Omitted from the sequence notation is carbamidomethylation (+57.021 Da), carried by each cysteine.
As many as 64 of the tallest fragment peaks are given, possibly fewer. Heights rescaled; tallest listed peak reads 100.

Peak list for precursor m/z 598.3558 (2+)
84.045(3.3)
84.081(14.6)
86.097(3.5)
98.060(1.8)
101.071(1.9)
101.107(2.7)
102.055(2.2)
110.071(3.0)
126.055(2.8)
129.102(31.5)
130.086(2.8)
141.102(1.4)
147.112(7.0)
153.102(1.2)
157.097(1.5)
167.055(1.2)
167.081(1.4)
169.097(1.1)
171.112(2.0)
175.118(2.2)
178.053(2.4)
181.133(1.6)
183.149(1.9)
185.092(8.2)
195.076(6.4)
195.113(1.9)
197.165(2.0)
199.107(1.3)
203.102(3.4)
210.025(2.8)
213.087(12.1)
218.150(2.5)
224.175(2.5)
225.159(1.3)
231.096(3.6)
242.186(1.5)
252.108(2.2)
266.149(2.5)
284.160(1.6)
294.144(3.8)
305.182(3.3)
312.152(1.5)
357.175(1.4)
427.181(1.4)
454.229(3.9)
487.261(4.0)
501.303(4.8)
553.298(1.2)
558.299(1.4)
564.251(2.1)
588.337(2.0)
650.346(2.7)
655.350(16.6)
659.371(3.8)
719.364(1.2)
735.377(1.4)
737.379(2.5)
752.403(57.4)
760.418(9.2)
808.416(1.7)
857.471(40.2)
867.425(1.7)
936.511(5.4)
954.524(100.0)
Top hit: KLPPTASPVSAK
Match probability: 99%
Calculated monoisotopic mass: 1194.6972 Da
Share of listed intensity explained: 62%
Cleavages seen: 9 of 11
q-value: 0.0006
Precursor neutral mass: 1194.697 Da
Stretches of unproven order: K1-L2, P8-V9
Fragment assignments: 147.11 y1 | 218.15 y2 | 305.18 y3 | 501.30 y5 | 588.34 y6 | 659.37 y7 | 760.42 y8 | 857.47 y9 | 954.52 y10 | 242.19 b2 | 129.10 y1-H2O | 130.09 y1-NH3 | 936.51 y10-H2O | 224.18 b2-H2O | 225.16 b2-NH3 | 101.11 a1 | 157.10 int(SP-CO) | 167.08 int(SP-H2O) | 171.11 int(PT-CO) | 185.09 int(SP) | 195.11 int(PP) | 199.11 int(PT) | 266.15 int(SPV-H2O) | 284.16 int(SPV) | 357.18 int(PTAS) | 454.23 int(PPTAS) | 553.30 int(PTASPV) | 84.08 immonium K-NH3 | 86.10 immonium L/I

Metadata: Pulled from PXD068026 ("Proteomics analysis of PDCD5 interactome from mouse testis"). Source species: Mus musculus. Sample conditions: material: testis; genotype: wild type; extract: PDCD5 immunoprecipitate. The protease used was trypsin. Analysis was carried out on Q Exactive Plus. The software merged each recognised isotope cluster into one peak at charge 1.